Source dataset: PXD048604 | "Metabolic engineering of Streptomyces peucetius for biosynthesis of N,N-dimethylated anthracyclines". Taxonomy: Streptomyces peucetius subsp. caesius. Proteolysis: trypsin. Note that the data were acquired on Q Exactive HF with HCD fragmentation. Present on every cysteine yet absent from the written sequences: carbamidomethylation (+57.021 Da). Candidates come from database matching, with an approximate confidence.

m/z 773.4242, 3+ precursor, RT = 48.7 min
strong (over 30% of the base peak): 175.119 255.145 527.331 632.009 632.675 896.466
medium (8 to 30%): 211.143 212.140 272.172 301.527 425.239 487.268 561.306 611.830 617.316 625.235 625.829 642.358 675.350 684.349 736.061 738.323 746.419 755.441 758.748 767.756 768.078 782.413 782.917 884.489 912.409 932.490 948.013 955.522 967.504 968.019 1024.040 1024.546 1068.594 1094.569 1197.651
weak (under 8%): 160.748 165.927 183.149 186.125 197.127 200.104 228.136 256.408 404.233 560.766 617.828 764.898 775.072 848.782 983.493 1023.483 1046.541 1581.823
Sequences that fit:
1. LPVDRRPTGEEIAELDAALPR [high, 99%]
Calculated mass: 2317.2390 Da | Precursor error: +5.1 ppm | Bond coverage: 13 of 20 | Residues whose order the peaks leave open: L1-P2, V3-D4, P7-E10
Fragment matches: 175.119 y1+ | 183.149 a2+ | 197.127 PV internal | 211.143 b2+ | 255.145 y2-NH3+ | 272.172 y2+ | 425.239 b4+ | 527.331 y5+ | 561.306 b10++ | 617.316 b11-NH3++ | 625.829 b11++ | 642.358 y6+ | 755.441 y7+ | 782.413 b14++ | 782.917 b14++ iso1 | 884.489 y8+ | 896.466 b16++ | 955.522 y9+ | 967.504 b18++ | 1024.040 b19++ | 1024.546 b19++ iso1 | 1068.594 y10+ | 1094.569 y20-NH3++ | 1197.651 y11+ | 1581.823 y15+